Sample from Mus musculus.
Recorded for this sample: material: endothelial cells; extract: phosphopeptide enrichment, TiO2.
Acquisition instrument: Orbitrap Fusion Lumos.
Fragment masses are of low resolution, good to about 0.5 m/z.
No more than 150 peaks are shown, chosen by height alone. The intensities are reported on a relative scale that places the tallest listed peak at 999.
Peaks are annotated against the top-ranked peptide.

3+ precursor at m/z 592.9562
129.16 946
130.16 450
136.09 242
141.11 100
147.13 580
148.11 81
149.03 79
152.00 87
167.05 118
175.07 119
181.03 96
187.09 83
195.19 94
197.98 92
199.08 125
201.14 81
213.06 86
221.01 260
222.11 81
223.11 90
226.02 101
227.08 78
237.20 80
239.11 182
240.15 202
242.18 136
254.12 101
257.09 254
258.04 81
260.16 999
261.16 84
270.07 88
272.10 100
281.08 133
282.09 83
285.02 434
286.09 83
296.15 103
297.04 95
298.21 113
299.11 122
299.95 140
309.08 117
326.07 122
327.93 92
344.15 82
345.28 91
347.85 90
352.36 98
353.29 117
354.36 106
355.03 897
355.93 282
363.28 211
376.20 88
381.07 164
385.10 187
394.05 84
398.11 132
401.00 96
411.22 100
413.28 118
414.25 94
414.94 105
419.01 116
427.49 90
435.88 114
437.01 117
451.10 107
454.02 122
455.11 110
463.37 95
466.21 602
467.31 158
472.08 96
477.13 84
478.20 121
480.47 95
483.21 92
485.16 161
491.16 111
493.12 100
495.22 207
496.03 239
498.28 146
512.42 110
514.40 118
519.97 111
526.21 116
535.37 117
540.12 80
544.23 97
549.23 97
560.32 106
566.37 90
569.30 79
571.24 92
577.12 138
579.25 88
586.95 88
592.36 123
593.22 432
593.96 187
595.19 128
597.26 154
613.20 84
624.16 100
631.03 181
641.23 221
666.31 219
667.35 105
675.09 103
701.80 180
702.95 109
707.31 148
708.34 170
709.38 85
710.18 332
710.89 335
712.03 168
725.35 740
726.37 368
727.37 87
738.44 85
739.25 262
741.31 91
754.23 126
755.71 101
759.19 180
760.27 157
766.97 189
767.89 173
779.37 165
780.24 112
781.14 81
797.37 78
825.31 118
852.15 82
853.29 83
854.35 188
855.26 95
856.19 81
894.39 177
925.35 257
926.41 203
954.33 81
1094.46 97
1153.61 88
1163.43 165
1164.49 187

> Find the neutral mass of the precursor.
The expression (m/z − 1.00728) × 3 evaluates to 1775.847 Da.

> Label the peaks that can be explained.
147.13: y1 +K, 260.16: y2 +L, 725.35: y6, 854.35: y7 +E, 463.37: y8^2 +A, 519.97: y9^2 +L, 1153.61: y10 +D, 257.09: b2 +KQ, 129.16: b2^2, 624.16: b5 +S(ph)EA, 739.25: b6 +D, 701.80: b12^2, 242.18: y2-H2O, 569.30: y10-NH3^2, 239.11: b2-H2O, 641.23: b6-H3PO4, 413.28: b8-H3PO4^2, 710.18: b13-H3PO4^2, 766.97: b14-H3PO4^2, 526.21: b5-H3PO4 or b10-H3PO4^2, 726.37: y6 iso1, 855.26: y7 iso1

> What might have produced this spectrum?
KQS(ph)EADLAEPRPDLK (99%)

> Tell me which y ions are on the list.
y1, y2, y6, y7, y8, y9 and y10.

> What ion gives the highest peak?
m/z 260.16 = y2; the last 2 residues (LK), charge 1+.

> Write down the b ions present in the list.
b2, b5, b6 and b12.

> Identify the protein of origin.
Layilin (Layn, Q8C351), residues 297 to 311.